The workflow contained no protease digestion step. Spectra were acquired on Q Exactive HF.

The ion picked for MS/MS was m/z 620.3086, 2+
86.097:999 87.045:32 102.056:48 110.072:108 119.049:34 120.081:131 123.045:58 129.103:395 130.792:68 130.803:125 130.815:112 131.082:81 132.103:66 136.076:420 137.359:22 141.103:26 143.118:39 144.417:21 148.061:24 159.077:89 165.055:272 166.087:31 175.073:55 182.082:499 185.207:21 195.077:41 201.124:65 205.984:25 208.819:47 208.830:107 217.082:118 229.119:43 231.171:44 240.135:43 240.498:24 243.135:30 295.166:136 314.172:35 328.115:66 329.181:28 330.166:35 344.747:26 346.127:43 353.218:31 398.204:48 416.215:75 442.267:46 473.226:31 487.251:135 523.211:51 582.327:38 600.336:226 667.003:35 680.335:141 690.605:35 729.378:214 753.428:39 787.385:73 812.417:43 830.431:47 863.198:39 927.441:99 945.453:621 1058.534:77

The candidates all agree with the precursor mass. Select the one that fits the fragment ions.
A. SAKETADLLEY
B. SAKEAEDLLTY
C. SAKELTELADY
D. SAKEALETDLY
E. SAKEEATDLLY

The answer is SAKEALETDLY, option D.

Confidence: 99%
Ion assignments:
| m/z | ion |
|---|---|
| 86.097 | imm L/I |
| 102.056 | imm E |
| 131.082 | a2 |
| 136.076 | imm Y |
| 159.077 | b2 |
| 182.082 | y1 |
| 201.124 | internal-DL-CO |
| 217.082 | internal-TD |
| 229.119 | internal-DL |
| 243.135 | internal-LE |
| 295.166 | y2 |
| 314.172 | internal-EAL |
| 328.115 | internal-ETD-H2O |
| 329.181 | internal-AKE |
| 330.166 | internal-TDL |
| 346.127 | internal-ETD |
| 398.204 | b4-H2O |
| 416.215 | b4 |
| 442.267 | internal-KEAL |
| 473.226 | b9++ |
| 487.251 | b5 |
| 582.327 | b6-H2O |
| 600.336 | b6 |
| 729.378 | b7 |
| 812.417 | b8-H2O |
| 830.431 | b8 |
| 927.441 | b9-H2O |
| 945.453 | b9 |
| 1058.534 | b10 |